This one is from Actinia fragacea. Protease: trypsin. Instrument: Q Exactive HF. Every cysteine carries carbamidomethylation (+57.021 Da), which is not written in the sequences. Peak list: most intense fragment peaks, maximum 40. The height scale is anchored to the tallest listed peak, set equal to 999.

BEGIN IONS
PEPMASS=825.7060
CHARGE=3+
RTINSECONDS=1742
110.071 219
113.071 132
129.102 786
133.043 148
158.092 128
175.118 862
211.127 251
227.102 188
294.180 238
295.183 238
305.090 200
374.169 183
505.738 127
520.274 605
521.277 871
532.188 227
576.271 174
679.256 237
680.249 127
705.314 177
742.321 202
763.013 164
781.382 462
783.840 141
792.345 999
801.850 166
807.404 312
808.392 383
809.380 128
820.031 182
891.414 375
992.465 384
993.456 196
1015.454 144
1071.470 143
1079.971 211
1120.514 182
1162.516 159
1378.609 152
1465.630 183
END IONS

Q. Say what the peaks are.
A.
  175.118 y1 +R
  576.271 y5
  705.314 y6 +E
  792.345 y7 +S
  891.414 y8 +V
  992.465 y9 +T
  1120.514 y10 +Q
  1378.609 y12 +EE
  1465.630 y13 +S
  801.850 y14++ +H
  1015.454 y18++
  1079.971 y19++ +E
  763.013 y20+++ +K
  505.738 b9++
  742.321 b13++
  158.092 y1-NH3
  1071.470 y19-NH3++
  783.840 b14-H2O++
  820.031 prec-NH3+++
  110.071 H immonium

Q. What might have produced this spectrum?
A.
1) GMKEENALHSEEQTVSESENAR 99%